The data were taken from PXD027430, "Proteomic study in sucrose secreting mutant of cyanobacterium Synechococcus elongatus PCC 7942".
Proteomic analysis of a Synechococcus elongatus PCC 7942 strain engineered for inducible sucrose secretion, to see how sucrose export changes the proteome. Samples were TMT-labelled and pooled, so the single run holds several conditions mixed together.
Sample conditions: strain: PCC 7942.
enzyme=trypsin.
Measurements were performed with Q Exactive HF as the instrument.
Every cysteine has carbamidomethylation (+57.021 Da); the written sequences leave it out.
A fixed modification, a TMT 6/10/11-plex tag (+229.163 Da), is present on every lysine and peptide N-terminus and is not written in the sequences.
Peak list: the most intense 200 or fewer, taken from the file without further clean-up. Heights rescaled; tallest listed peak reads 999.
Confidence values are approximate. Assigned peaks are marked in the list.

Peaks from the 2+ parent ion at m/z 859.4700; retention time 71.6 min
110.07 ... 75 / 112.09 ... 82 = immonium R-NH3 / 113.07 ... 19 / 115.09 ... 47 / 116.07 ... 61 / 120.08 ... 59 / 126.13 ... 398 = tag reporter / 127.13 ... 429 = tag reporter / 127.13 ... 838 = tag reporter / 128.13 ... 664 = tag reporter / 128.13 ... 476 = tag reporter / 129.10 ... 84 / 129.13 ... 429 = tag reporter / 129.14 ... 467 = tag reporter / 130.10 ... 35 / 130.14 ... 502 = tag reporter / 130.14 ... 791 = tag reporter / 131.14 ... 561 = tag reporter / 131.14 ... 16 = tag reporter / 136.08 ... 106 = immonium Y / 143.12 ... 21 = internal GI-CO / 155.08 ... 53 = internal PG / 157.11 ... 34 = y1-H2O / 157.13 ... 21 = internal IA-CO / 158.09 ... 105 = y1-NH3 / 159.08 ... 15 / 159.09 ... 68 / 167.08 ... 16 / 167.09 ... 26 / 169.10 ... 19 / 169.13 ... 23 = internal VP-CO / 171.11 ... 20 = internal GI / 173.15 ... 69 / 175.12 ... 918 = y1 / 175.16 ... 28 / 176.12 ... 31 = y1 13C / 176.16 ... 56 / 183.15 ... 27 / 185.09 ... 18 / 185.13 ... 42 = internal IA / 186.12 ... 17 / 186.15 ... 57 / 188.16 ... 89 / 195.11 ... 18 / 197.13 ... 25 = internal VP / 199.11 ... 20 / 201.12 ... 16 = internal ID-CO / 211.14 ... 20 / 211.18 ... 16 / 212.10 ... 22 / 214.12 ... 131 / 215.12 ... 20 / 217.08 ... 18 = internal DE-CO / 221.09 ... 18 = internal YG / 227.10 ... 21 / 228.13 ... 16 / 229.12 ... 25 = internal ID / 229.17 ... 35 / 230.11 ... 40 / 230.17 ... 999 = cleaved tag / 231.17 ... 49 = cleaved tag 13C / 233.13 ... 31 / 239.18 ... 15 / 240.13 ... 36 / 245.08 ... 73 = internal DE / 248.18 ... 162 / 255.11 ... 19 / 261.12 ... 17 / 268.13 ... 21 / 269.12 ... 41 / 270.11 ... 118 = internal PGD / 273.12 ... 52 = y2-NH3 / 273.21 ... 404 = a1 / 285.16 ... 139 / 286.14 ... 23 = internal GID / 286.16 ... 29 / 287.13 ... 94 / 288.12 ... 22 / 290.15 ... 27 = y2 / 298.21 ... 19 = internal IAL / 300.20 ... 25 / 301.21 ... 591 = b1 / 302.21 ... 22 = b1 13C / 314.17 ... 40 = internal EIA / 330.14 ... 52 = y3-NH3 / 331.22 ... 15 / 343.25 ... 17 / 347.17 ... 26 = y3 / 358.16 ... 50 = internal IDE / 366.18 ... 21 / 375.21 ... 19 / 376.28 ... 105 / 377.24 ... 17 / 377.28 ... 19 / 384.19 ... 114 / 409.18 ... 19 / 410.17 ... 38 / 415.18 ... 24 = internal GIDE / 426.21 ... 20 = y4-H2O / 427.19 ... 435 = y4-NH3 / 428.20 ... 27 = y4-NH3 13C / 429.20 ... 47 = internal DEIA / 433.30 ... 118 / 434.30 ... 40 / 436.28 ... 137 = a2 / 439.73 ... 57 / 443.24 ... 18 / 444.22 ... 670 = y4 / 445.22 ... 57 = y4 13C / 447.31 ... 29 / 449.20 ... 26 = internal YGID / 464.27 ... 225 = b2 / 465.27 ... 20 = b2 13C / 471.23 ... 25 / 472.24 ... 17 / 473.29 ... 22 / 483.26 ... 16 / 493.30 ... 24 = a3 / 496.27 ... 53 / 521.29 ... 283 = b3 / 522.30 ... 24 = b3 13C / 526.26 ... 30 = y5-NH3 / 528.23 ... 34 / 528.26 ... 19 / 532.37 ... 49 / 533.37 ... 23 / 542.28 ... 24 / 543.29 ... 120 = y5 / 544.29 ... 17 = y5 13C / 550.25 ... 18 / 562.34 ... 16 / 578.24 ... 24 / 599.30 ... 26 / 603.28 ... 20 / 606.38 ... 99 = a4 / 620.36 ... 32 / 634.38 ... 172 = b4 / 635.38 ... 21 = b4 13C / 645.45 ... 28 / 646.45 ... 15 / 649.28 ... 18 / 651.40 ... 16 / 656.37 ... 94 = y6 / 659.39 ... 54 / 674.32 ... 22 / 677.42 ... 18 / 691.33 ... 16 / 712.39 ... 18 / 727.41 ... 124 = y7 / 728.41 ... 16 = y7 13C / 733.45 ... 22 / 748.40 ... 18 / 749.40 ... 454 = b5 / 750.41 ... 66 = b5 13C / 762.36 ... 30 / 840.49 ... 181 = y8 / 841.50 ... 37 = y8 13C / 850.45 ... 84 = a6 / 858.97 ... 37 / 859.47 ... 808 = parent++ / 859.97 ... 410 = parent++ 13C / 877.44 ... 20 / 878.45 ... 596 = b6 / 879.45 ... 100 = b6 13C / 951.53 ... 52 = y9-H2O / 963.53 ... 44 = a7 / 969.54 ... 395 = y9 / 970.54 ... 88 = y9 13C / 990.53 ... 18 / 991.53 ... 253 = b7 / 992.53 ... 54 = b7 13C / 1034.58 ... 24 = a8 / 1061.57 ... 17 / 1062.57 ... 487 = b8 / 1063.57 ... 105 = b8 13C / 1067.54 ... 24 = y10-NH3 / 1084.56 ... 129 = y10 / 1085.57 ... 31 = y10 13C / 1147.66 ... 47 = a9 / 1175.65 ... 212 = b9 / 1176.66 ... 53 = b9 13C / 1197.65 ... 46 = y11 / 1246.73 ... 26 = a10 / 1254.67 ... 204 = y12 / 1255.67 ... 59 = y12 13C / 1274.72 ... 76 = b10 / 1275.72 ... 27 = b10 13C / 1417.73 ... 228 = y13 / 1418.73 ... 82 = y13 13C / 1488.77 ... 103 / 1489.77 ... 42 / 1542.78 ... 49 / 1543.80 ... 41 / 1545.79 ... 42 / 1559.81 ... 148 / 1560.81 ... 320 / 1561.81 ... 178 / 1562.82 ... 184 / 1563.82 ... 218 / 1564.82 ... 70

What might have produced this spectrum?
AYGIDEIALVPGDR - very high, 99%

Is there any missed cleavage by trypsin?
None present.

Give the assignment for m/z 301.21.
You are looking at b1 at m/z 301.21, which corresponds to the first residue (A), charge 1+.